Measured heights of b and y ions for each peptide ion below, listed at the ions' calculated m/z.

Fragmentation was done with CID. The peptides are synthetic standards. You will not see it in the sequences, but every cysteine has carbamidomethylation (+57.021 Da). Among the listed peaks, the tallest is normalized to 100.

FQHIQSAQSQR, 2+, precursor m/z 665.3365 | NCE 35
276.134 3 b2
390.210 7 y3
413.193 18 b3
518.268 8 y4
526.277 11 b4
527.773 100 y9(2+)
578.281 1 b10(2+)
589.305 7 y5
591.802 1 y10(2+)
654.336 6 b5
676.337 22 y6
741.368 3 b6
804.396 44 y7
812.405 4 b7
917.480 25 y8
940.464 4 b8
1027.496 1 b9
1054.539 17 y9
1155.554 2 b10

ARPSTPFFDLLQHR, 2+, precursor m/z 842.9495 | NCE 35
312.178 2 y2
412.230 3 b4
440.236 7 y3
464.754 2 y7(2+)
513.278 4 b5
538.288 2 y8(2+)
553.320 4 y4
566.793 1 b10(2+)
586.814 2 y9(2+)
637.338 4 y10(2+)
666.405 100 y5
680.854 4 y11(2+)
687.364 2 b12(2+)
729.380 10 y12(2+)
755.894 3 b13(2+)
757.399 5 b7
781.432 7 y6
807.431 7 y13(2+)
904.468 4 b8
928.500 4 y7
1019.495 87 b9
1075.568 1 y8
1132.579 3 b10
1172.621 19 y9
1245.663 4 b11
1273.669 3 y10
1360.701 2 y11
1373.721 8 b12
1457.754 33 y12
1510.780 20 b13

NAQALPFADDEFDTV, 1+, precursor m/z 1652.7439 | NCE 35
725.299 2 y6
742.388 2 b7
813.425 1 b8
911.363 1 y8
928.452 2 b9
1043.479 2 b10
1155.484 100 y10
1172.522 4 b11
1268.568 19 y11
1319.590 5 b12
1339.605 4 y12
1434.617 6 b13
1467.664 5 y13
1535.665 10 b14
1538.701 2 y14

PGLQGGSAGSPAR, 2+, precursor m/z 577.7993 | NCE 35
175.119 5 y1
268.166 15 b3
323.169 5 y7(2+)
343.209 16 y3
351.680 8 y8(2+)
380.191 6 y9(2+)
396.224 26 b4
430.241 8 y4
444.220 7 y10(2+)
453.246 6 b5
487.262 28 y5
500.762 15 y11(2+)
510.267 7 b6
529.273 14 y12(2+)
558.299 47 y6
597.299 5 b7
645.331 16 y7
668.336 12 b8
702.353 29 y8
725.358 5 b9
759.374 100 y9
812.390 5 b10
887.433 38 y10
909.442 1 b11
980.480 8 b12
1000.517 8 y11
1057.538 10 y12

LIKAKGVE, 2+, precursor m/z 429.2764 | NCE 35
148.060 6 y1
227.175 18 b2
247.129 1 y2
316.192 37 y6(2+)
355.270 11 b3
355.750 4 b7(2+)
372.734 14 y7(2+)
503.282 27 y5
554.402 4 b5
631.377 100 y6
710.492 13 b7
744.461 4 y7

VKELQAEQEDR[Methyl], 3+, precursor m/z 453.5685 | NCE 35
189.135 13 y1
217.106 3 y3(2+)
228.171 17 b2
235.652 4 b4(2+)
281.135 22 y4(2+)
299.682 16 b5(2+)
304.162 23 y2
335.200 20 b6(2+)
345.656 18 y5(2+)
357.213 8 b3
381.175 66 y6(2+)
399.721 54 b7(2+)
433.204 87 y3
445.204 96 y7(2+)
463.751 12 b8(2+)
470.297 17 b4
501.746 9 y8(2+)
528.272 16 b9(2+)
561.263 100 y4
566.267 22 y9(2+)
585.786 6 b10(2+)
598.356 38 b5
630.315 89 y10(2+)
669.393 20 b6
690.305 15 y5
761.342 15 y6
798.436 12 b7
926.494 1 b8

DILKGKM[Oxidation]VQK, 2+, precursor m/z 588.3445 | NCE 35
229.118 28 b2
342.202 17 b3
417.747 28 y7(2+)
470.297 6 b4
474.289 94 y8(2+)
515.292 22 b9(2+)
521.275 17 y4
527.319 6 b5
530.831 83 y9(2+)
649.370 11 y5
655.414 11 b6
706.392 100 y6
802.449 11 b7
834.487 39 y7
901.518 11 b8
947.571 11 y8
1029.576 17 b9